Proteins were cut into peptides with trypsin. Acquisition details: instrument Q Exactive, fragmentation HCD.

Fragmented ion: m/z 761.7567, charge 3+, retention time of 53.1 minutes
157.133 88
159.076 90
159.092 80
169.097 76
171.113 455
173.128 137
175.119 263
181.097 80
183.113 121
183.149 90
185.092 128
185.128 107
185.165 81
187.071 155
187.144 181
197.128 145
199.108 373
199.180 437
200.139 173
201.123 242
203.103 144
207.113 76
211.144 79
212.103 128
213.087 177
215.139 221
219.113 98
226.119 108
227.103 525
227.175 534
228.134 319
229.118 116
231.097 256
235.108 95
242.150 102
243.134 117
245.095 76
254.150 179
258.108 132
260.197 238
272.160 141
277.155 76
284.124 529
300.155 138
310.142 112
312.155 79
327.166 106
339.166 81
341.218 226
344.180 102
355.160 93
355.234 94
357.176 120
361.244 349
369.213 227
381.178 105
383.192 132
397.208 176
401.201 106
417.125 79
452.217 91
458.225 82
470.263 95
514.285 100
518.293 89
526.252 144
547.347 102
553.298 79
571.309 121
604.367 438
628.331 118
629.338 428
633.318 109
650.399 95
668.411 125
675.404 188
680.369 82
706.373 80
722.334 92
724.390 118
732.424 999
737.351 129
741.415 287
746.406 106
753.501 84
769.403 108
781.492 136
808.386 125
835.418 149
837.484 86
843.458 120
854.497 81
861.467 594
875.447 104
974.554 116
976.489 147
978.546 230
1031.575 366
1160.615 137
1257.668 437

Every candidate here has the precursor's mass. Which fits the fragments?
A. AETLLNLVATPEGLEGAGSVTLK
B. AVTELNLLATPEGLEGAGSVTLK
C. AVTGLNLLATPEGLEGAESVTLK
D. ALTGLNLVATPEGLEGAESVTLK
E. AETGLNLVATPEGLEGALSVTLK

Result: B, AVTELNLLATPEGLEGAGSVTLK.

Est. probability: 99%
Assigned peaks:
732.424 → y8
861.467 → y9
284.124 → PEG internal
171.113 → b2
604.367 → y6
1257.668 → y13
629.338 → y13++
1031.575 → y11
361.244 → y3
741.415 → b7
260.197 → y2
341.218 → LNL internal
675.404 → y7
254.150 → b3-H2O
397.208 → PEGL internal
526.252 → PEGLE internal
272.160 → b3
300.155 → EGL internal
1160.615 → y12
258.108 → EGA internal
383.192 → b4-H2O
357.176 → ELN internal
843.458 → y9-H2O
628.331 → b6
724.390 → b7-NH3
974.554 → y10
401.201 → b4
547.347 → y5
344.180 → TEL internal
514.285 → b5
470.263 → ELNL internal
458.225 → TELN internal
854.497 → b8
339.166 → ELN-H2O internal
706.373 → y15-H2O++